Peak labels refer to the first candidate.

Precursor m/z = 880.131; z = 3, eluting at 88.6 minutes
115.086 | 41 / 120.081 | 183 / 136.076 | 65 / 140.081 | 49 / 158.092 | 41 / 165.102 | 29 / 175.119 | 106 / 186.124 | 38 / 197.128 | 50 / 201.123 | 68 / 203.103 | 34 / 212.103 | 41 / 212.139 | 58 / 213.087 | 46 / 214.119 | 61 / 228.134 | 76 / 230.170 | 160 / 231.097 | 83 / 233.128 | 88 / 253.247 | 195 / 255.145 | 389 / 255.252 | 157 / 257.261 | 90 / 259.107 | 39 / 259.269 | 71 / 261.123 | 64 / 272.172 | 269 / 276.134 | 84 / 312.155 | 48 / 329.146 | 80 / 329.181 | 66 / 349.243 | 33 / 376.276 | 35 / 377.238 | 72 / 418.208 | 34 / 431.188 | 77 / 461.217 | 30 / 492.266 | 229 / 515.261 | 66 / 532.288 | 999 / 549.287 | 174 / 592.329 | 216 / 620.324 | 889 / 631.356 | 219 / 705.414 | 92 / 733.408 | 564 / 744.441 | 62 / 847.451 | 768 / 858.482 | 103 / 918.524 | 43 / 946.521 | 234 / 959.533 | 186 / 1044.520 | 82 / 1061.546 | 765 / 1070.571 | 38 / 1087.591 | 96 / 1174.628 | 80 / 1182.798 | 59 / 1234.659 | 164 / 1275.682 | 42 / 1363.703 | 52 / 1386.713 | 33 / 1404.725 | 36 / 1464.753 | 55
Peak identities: 175.119 is y1 +R, 272.172 is y2 +P, 532.288 is y4 +PY, 631.356 is y5 +V, 744.441 is y6 +L, 858.482 is y7 +N, 959.533 is y8 +T, 1087.591 is y9 +Q, 1234.659 is y10 +F, 1363.703 is y11 +E, 1464.753 is y12 +T, 377.238 is b1 +(tmt)-F, 492.266 is b2 +D, 549.287 is b3 +G, 620.324 is b4 +A, 733.408 is b5 +I, 847.451 is b6 +N, 946.521 is b7 +V, 1061.546 is b8 +D, 1174.628 is b9 +I, 1275.682 is b10 +T, 1404.725 is b11 +E, 158.092 is y1-NH3, 255.145 is y2-NH3, 418.208 is y3-NH3, 515.261 is y4-NH3, 1070.571 is y9-NH3, 1044.520 is b8-NH3, 1386.713 is b11-H2O, 349.243 is a1, 592.329 is a4, 705.414 is a5, 918.524 is a7, 186.124 is internal NV-CO, 197.128 is internal VP, 203.103 is internal TE-CO, 213.087 is internal TE-H2O, 214.119 is internal NV, 228.134 is internal IN, 231.097 is internal TE, 233.128 is internal PY-CO, 261.123 is internal PY, 276.134 is internal FQ, 329.146 is internal NVD, 329.181 is internal TNL, 120.081 is Imm-F, 136.076 is Imm-Y, 230.170 is tag ion
Call: (tmt)-FDGAINVDITEFQTNLVPYPR (0.99)
PTMs: a TMT 6/10/11-plex tag on the N-terminus
Elemental formula: C118[13C]4H185N28[15N]O36
Matched intensity: 89%
Bond coverage: 19 of 20
Protein: Tubulin alpha chain (KIW84_071837, A0A9D4VJQ6)
Neutral mass: 2637.371 Da

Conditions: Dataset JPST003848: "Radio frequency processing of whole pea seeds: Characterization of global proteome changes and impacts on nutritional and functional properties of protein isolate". The analysed material came from Lathyrus oleraceus subsp. oleraceus. Sample conditions: material: seed protein isolate. Protein cleavage by trypsin. Instrument for these spectra: Q Exactive.